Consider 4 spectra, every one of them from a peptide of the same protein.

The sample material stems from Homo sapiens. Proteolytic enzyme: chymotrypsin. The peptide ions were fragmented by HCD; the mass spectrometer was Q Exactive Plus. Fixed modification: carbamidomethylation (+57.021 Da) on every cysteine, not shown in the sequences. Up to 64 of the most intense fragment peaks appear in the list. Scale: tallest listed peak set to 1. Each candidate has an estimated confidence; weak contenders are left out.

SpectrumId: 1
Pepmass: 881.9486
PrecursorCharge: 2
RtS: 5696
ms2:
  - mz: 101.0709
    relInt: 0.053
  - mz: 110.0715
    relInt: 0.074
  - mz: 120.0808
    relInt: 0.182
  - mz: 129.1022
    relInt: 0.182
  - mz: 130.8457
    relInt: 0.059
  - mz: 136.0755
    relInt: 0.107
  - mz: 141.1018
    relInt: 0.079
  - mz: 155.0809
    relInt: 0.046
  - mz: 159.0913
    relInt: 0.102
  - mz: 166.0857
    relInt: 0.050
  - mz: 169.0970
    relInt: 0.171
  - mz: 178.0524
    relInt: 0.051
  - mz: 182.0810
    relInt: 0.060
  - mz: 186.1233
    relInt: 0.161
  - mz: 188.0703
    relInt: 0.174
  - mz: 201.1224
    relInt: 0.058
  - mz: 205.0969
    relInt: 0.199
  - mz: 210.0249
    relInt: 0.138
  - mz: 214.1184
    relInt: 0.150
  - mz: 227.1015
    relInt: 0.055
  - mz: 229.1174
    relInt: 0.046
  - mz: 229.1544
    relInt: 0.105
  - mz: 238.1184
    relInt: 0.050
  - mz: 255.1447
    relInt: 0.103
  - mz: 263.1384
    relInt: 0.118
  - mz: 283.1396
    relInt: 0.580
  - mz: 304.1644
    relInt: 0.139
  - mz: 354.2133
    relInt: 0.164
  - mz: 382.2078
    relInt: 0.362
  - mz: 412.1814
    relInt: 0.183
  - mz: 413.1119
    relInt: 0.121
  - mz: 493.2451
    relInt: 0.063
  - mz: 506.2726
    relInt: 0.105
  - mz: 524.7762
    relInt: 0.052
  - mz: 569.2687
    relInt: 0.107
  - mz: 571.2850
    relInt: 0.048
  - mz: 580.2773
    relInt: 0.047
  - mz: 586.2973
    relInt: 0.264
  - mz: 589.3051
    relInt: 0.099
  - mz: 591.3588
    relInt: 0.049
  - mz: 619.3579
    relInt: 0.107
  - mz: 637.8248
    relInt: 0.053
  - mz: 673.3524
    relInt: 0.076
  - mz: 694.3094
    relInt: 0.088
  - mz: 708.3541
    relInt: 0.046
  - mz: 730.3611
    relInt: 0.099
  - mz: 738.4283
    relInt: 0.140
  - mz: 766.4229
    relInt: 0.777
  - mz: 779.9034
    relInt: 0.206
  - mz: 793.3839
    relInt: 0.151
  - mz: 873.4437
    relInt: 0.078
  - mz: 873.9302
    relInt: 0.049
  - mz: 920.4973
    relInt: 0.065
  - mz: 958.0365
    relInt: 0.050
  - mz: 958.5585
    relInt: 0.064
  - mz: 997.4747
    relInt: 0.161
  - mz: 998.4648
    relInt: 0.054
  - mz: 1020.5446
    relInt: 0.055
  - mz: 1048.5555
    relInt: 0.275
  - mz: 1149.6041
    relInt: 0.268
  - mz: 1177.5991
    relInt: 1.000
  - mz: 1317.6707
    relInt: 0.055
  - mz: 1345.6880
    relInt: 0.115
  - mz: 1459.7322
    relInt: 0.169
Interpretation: YSVRIFPGQEPANVW
Conf.: firm, 99%
Fragment assignments:
205.0969	y1
304.1644	y2
586.2973	y5
997.4747	y9
506.2726	b4
619.3579	b5
766.4229	b6
920.4973	b8
1048.5555	b9
524.7762	b9++
1177.5991	b10
589.3051	b10++
637.8248	b11++
1345.6880	b12
673.3524	b12++
1459.7322	b13
730.3611	b13++
779.9034	b14++
569.2687	y5-NH3
591.3588	a5
738.4283	a6
1149.6041	a10
873.4437	precursor-NH3++
141.1018	int. PA-CO
155.0809	int. PG
169.0970	int. PA
186.1233	int. NV-CO
214.1184	int. NV
227.1015	int. EP
283.1396	int. PGQ
382.2078	int. PANV
412.1814	int. PGQE
101.0709	imm(Q)
120.0808	imm(F)
136.0755	imm(Y)
159.0913	imm(W)

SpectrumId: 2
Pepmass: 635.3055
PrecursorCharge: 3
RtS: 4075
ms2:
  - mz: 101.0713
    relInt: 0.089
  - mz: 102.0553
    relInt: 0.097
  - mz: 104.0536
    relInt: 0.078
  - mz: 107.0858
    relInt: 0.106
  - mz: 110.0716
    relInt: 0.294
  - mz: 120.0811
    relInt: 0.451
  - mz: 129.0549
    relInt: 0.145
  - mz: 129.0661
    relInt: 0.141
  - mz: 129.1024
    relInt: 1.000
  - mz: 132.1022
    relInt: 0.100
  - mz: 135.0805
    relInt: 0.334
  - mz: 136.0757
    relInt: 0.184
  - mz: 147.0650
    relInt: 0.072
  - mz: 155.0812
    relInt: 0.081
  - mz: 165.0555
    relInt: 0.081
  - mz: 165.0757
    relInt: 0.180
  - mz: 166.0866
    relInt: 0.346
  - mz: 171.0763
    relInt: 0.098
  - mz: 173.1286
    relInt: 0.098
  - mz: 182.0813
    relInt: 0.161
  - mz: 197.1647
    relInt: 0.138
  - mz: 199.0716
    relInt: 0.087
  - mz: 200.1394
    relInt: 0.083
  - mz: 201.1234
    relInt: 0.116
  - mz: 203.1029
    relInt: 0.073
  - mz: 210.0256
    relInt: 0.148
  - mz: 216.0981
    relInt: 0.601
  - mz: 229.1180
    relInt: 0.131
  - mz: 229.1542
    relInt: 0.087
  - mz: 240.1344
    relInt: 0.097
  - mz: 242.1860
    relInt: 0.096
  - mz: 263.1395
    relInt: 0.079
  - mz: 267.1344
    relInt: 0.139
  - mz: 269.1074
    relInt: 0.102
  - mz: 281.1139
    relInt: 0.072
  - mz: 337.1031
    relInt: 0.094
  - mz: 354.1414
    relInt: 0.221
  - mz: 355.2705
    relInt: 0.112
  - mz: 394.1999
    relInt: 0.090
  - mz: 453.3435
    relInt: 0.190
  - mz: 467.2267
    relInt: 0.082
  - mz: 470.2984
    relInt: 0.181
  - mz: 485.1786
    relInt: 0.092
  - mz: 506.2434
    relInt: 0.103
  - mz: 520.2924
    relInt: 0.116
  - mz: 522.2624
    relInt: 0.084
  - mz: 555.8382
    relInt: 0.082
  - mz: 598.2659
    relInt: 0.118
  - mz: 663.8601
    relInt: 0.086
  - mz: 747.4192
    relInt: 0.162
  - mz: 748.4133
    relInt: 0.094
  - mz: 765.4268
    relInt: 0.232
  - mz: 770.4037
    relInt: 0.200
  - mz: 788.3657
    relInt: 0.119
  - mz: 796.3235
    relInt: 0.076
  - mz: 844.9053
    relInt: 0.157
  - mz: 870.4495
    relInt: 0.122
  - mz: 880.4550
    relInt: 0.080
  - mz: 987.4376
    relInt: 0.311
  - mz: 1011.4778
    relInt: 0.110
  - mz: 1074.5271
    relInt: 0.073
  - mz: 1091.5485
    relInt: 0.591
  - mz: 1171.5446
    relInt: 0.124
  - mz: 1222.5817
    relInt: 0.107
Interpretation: TNLSEHMPNDTRLQTF
Conf.: firm, 99%
Fragment assignments:
166.0866	y1
267.1344	y2
765.4268	y6
880.4550	y7
1091.5485	y9
1222.5817	y10
788.3657	y13++
844.9053	y14++
216.0981	b2
747.4192	y6-H2O
1074.5271	y9-NH3
199.0716	b2-NH3
796.3235	b7-NH3
354.1414	int. SEH
467.2267	int. LSEH
485.1786	int. SEHM
101.0713	imm(Q)
102.0553	imm(E)
104.0536	imm(M)
110.0716	imm(H)
120.0811	imm(F)

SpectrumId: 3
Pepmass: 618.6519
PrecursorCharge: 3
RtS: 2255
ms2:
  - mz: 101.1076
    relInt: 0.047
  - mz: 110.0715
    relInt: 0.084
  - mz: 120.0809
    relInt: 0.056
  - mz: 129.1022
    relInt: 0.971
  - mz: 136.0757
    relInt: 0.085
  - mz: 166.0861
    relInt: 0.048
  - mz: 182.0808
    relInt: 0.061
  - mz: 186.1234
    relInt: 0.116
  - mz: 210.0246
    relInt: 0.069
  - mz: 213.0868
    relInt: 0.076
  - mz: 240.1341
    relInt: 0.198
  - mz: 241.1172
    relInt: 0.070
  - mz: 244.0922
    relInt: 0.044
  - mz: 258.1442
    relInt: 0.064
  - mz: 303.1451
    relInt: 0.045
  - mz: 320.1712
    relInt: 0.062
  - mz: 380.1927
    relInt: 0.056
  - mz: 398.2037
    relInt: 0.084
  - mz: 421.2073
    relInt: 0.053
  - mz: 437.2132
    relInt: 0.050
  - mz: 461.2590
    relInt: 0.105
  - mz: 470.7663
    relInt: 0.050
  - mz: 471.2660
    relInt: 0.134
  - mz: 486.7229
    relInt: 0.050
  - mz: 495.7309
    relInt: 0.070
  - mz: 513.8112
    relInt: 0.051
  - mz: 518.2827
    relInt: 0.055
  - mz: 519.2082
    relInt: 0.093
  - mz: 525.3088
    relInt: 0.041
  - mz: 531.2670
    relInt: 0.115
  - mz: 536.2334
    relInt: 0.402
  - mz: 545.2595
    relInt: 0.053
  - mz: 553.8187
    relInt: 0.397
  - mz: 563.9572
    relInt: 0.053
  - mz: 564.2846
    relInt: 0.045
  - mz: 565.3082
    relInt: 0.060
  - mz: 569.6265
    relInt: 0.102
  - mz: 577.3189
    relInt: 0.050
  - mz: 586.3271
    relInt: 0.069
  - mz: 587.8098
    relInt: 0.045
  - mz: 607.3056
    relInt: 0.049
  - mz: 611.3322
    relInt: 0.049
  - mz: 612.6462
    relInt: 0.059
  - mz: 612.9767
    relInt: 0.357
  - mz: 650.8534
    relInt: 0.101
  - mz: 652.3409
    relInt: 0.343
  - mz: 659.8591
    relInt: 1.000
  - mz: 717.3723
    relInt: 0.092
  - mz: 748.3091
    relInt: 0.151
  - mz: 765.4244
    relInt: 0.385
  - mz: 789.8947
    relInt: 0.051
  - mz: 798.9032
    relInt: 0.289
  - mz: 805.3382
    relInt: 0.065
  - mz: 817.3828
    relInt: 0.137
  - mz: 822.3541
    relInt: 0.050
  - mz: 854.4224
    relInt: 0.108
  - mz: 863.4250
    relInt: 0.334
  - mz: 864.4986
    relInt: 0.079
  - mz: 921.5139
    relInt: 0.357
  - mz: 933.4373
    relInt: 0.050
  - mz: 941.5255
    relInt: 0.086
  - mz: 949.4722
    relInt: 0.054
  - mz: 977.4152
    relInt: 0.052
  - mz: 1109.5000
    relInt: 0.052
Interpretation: KEYDPDGKGVISKRDF
Conf.: firm, 99%
Fragment assignments:
166.0861	y1
437.2132	y3
565.3082	y4
652.3409	y5
765.4244	y6
864.4986	y7
921.5139	y8
461.2590	y8++
525.3088	y9++
553.8187	y10++
611.3322	y11++
659.8591	y12++
717.3723	y13++
798.9032	y14++
863.4250	y15++
258.1442	b2
421.2073	b3
536.2334	b4
748.3091	b6
805.3382	b7
933.4373	b8
495.7309	b9++
545.2595	b10++
650.8534	y12-H2O++
789.8947	y14-H2O++
854.4224	y15-H2O++
240.1341	b2-H2O
241.1172	b2-NH3
519.2082	b4-NH3
486.7229	b9-H2O++
101.1076	a1
612.6462	precursor-H2O+++
612.9767	precursor-NH3+++
186.1234	int. GK
213.0868	int. DP
398.2037	int. PDGK
120.0809	imm(F)
136.0757	imm(Y)

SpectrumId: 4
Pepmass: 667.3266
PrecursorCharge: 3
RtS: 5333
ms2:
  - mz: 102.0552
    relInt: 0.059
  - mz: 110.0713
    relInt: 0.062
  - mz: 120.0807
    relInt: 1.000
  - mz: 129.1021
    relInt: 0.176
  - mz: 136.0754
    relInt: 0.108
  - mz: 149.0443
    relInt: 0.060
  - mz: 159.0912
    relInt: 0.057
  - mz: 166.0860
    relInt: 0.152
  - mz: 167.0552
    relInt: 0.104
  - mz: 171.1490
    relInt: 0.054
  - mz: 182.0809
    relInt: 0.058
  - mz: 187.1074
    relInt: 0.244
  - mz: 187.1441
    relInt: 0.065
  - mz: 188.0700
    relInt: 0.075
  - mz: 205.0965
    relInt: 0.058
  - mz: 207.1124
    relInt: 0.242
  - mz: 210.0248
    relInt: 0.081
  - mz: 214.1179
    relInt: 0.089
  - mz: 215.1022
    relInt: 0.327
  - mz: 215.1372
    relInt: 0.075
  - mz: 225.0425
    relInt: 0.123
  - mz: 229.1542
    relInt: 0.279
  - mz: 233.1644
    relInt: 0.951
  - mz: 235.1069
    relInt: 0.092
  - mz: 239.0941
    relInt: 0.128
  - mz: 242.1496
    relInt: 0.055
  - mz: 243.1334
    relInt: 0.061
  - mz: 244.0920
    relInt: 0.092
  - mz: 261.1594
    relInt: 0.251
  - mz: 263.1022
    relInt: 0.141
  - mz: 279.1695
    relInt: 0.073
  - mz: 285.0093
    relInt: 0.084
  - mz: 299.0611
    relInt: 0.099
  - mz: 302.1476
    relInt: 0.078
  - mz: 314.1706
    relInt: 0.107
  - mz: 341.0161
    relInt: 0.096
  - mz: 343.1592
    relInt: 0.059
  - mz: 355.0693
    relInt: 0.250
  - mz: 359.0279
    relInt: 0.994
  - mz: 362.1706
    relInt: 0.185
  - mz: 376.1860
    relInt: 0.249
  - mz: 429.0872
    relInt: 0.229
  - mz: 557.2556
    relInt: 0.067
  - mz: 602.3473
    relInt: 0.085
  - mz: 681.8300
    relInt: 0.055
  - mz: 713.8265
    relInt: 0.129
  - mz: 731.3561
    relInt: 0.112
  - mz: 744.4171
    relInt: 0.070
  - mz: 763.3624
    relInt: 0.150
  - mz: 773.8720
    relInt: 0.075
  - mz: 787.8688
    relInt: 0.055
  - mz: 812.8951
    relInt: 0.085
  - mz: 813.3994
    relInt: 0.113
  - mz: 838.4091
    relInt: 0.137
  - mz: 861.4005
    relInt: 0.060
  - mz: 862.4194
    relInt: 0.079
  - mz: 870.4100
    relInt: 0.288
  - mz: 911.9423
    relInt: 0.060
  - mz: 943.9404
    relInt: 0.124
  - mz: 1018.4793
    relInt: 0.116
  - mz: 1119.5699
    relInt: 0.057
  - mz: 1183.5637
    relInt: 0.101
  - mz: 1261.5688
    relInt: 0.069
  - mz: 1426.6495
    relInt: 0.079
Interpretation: IFDVVNEGGEKEKM(+15.99)ELF
Conf.: firm, 99%
Fragment assignments:
166.0860	y1
279.1695	y2
1183.5637	y10
1426.6495	y12
713.8265	y12++
763.3624	y13++
812.8951	y14++
870.4100	y15++
943.9404	y16++
261.1594	b2
376.1860	b3
861.4005	b15++
1119.5699	y10-CH4SO
681.8300	y12-CH4SO++
838.4091	y15-CH4SO++
911.9423	y16-CH4SO++
233.1644	a2
244.0920	int. EGG
314.1706	int. DVV
343.1592	int. VNE
362.1706	int. FDV
102.0552	imm(E)
120.0807	imm(F)
813.3994	y14++ M+1

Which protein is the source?
Ryanodine receptor 2 (RYR2, Q92736).